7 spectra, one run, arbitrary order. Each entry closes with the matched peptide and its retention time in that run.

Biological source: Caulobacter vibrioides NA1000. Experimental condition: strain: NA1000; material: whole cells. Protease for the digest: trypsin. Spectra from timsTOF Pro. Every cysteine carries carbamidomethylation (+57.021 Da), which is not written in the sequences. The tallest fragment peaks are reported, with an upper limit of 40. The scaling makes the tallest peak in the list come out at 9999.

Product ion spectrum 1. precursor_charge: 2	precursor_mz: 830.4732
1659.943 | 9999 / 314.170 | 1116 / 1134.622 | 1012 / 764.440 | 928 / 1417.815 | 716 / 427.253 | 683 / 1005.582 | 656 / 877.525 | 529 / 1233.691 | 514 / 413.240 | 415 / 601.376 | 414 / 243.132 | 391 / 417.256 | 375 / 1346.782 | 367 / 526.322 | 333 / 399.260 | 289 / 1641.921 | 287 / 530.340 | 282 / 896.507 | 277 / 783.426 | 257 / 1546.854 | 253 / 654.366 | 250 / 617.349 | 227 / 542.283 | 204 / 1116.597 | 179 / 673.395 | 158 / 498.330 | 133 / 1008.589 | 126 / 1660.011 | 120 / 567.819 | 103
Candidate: IEALVEQLYAINKR
How sure: very strong, 99%
Peaks accounted for: precursor (1659.943), b3 (314.170), y9 (1134.622), y6 (764.440), y12 (1417.815), b4 (427.253), y8 (1005.582), y7 (877.525), y10 (1233.691), int EALV (413.240), y5 (601.376), b2 (243.132), y3 (417.256), y11 (1346.782), b5 (526.322), a4 (399.260), y4 (530.340), b8 (896.507), b7 (783.426), y13 (1546.854), y10^2+ (617.349), a5 (498.330), y9^2+ (567.819)
tR = 38.7 min

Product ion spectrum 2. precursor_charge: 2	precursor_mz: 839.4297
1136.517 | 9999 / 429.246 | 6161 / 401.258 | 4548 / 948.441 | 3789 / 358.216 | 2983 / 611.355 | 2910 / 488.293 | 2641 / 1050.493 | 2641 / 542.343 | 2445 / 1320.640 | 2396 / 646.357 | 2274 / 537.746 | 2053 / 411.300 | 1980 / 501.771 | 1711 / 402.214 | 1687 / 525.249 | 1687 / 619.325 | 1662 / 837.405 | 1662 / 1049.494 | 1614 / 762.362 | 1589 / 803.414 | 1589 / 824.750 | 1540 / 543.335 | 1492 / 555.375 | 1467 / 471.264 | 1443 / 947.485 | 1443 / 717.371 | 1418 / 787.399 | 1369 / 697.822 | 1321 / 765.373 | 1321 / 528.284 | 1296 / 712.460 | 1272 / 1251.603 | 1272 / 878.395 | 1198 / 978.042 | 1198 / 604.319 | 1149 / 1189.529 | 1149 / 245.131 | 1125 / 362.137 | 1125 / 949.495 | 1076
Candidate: MLLALSTWSEIEER
How sure: very strong, 99%
Peaks accounted for: y9 (1136.517), y7 (948.441), b3 (358.216), b6-H2O (611.355), b5 (542.343), y11 (1320.640), y8^2+ (525.249), y8 (1049.494), y6 (762.362), y12^2+ (717.371), y4-H2O (528.284), b2 (245.131)
tR = 45.1 min

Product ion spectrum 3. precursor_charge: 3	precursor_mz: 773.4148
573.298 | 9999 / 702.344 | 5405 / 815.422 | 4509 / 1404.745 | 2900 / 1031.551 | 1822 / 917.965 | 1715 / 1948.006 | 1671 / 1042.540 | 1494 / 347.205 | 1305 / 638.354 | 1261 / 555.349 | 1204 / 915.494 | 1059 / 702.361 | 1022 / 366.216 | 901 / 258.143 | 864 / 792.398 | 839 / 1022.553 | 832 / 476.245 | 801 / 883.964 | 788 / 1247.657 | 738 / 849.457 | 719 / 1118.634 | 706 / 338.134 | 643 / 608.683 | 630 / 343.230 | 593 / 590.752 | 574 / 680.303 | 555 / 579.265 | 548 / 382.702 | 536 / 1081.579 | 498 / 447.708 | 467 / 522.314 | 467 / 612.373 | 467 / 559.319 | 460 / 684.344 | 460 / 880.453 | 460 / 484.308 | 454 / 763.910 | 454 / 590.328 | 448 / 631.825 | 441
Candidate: SAVLLAGLHAEGGVEVIEPEATR
How sure: very strong, 99%
Peaks accounted for: y5 (573.298), y6 (702.344), y7 (815.422), b15 (1404.745), y18^2+ (917.965), y19 (1948.006), y3 (347.205), b14^2+ (638.354), b6 (555.349), b3 (258.143), y4 (476.245), b7 (612.373), b5 (484.308)
tR = 44.8 min

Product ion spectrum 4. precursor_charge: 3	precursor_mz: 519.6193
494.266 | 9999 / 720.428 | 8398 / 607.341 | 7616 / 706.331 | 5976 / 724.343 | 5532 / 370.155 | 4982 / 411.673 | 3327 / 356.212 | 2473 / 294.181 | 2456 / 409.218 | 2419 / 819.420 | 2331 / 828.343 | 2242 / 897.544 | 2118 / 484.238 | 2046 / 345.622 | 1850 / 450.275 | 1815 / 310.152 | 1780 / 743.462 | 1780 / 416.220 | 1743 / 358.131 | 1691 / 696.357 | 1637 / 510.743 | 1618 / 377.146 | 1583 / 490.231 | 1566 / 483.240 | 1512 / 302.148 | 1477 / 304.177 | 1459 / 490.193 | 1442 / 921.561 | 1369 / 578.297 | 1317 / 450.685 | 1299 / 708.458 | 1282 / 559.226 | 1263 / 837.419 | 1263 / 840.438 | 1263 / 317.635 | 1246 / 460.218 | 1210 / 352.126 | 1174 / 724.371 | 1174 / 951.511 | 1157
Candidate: MTHIGPSILIEAFK
How sure: very strong, 99%
Peaks accounted for: y4 (494.266), y6 (720.428), y5 (607.341), b7-H2O (706.331), b7 (724.343), b3 (370.155), y2 (294.181), int THIG (409.218), b8-H2O (819.420), b6-H2O^2+ (310.152), b4 (483.240), y5^2+ (304.177), b8 (837.419)
tR = 42.4 min

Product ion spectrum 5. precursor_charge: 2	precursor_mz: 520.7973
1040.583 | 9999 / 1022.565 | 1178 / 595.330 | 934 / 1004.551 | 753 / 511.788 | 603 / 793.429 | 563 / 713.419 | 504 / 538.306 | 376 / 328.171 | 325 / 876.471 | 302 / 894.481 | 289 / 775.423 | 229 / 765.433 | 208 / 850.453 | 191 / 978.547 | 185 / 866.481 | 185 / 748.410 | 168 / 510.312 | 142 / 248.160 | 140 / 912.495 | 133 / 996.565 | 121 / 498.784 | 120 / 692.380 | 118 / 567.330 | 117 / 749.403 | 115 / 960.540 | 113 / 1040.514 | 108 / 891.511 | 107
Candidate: NGRPIGPTTK
How sure: very strong, 99%
Peaks accounted for: precursor (1040.583), b6 (595.330), precursor-H2O^2+ (511.788), b8 (793.429), y7 (713.419), b5 (538.306), b3 (328.171), b9-H2O (876.471), b9 (894.481), b8-H2O (775.423), a8 (765.433), a9 (866.481), a5 (510.312), y2 (248.160), b7 (692.380)
tR = 13.0 min

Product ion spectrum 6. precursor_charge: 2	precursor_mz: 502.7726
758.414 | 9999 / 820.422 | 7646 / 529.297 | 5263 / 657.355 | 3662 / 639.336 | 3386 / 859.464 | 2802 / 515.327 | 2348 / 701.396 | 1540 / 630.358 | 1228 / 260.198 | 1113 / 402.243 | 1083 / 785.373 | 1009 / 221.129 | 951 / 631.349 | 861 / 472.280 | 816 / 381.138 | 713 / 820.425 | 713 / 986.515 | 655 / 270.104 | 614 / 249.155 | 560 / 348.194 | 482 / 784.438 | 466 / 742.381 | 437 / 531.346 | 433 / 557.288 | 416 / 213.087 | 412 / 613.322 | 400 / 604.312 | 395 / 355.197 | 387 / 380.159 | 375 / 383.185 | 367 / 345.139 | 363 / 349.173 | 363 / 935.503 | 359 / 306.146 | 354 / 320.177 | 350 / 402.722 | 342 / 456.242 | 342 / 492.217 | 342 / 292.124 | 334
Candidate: ALYQGPDLK
How sure: very strong, 99%
Peaks accounted for: y7 (820.422), y5 (529.297), y6 (657.355), y6-H2O (639.336), y2 (260.198), y4 (472.280), b3 (348.194), int PD (213.087), y6-H2O^2+ (320.177)
tR = 27.9 min

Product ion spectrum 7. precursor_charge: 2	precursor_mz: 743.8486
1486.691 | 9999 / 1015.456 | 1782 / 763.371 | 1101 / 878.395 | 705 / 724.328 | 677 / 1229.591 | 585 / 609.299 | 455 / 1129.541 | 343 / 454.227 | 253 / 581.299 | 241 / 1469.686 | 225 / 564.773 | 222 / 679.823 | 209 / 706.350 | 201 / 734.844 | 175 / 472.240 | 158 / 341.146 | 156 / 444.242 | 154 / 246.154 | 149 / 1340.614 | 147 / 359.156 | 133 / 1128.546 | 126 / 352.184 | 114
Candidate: GAETLHDGPYAEAR
How sure: very strong, 99%
Peaks accounted for: precursor (1486.691), y9 (1015.456), y7 (763.371), b9 (878.395), b7 (724.328), y11 (1229.591), b6 (609.299), b5-H2O (454.227), a6 (581.299), y10^2+ (564.773), y12^2+ (679.823), y6 (706.350), precursor-H2O^2+ (734.844), b5 (472.240), b4-H2O (341.146), a5 (444.242), y2 (246.154), y12-H2O (1340.614), b4 (359.156), y10 (1128.546)
tR = 19.8 min